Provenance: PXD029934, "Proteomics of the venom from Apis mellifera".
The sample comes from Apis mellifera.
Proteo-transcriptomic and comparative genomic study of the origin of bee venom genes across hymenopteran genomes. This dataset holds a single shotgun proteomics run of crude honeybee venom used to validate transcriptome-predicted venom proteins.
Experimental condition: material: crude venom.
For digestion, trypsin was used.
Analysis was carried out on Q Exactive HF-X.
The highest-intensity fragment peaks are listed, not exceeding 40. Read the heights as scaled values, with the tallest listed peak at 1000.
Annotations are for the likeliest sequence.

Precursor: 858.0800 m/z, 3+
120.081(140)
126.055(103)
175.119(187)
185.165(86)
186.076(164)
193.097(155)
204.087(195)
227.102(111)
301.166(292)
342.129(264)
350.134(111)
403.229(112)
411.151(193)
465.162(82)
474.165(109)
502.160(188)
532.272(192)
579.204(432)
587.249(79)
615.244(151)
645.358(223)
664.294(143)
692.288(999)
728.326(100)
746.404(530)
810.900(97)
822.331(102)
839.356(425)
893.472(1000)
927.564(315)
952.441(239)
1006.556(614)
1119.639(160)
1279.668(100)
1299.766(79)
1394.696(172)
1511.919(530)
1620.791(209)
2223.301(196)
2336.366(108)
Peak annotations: 175.119 is y1 +R; 403.229 is y3 +LD; 532.272 is y4 +E; 645.358 is y5 +I; 746.404 is y6 +T; 893.472 is y7 +F; 1006.556 is y8 +L; 1119.639 is y9 +L; 1279.668 is y10 +C[+57.0215]; 1394.696 is y11 +D; 1620.791 is y13 +PE; 810.900 is y13^2; 350.134 is b2 +[+57.0215]-YE; 465.162 is b3 +D; 579.204 is b4 +N; 692.288 is b5 +I; 839.356 is b6 +F; 952.441 is b7 +L; 822.331 is b6-NH3; 193.097 is a1; 664.294 is a5; 227.102 is internal-PE; 342.129 is internal-PED; 502.160 is internal-PEDC[+57.0215]; 615.244 is internal-PEDC[+57.0215]L; 728.326 is internal-PEDC[+57.0215]LL; 120.081 is imm(F)
Top hit: [+57.0215]-YEDNIFLPEDC[+57.0215]LLFTIELDR
Certainty: 0.65
Also possible: YE[+57.0215]DNIFLPEDC[+57.0215]LLFTIELDR (prob. 0.10)
Neutral mass: 2571.218 Da